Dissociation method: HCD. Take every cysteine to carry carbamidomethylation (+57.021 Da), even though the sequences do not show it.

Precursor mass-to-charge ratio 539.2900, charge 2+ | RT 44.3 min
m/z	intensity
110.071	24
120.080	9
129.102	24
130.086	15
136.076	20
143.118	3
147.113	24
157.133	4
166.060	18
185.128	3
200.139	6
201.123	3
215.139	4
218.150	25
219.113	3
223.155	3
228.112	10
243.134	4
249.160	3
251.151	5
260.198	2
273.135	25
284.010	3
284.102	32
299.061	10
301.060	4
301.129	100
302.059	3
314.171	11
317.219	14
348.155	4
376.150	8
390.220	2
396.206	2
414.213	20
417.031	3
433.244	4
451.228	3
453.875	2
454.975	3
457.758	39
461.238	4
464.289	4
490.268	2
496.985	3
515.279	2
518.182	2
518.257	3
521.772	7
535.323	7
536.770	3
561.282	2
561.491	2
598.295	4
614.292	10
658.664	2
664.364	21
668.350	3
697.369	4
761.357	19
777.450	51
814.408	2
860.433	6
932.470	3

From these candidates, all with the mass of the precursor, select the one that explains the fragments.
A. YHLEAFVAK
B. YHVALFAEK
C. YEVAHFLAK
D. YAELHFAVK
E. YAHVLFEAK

A, sequence YHLEAFVAK.

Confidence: high, 99%
Identified fragments: {"301.129": "b2", "777.450": "y7", "457.758": "y8^2", "273.135": "a2", "218.150": "y2", "147.113": "y1", "129.102": "y1-H2O", "110.071": "immonium H", "664.364": "y6", "136.076": "immonium Y", "414.213": "b3", "761.357": "b6", "130.086": "y1-NH3", "317.219": "y3", "314.171": "internal LEA", "614.292": "b5", "120.080": "immonium F", "535.323": "y5", "200.139": "y2-H2O", "860.433": "b7", "251.151": "internal HL", "348.155": "internal EAF", "243.134": "internal LE", "461.238": "internal LEAF", "215.139": "internal LE-CO", "464.289": "y4", "219.113": "internal AF", "201.123": "y2-NH3", "223.155": "internal HL-CO", "451.228": "internal HLEA", "396.206": "b3-H2O"}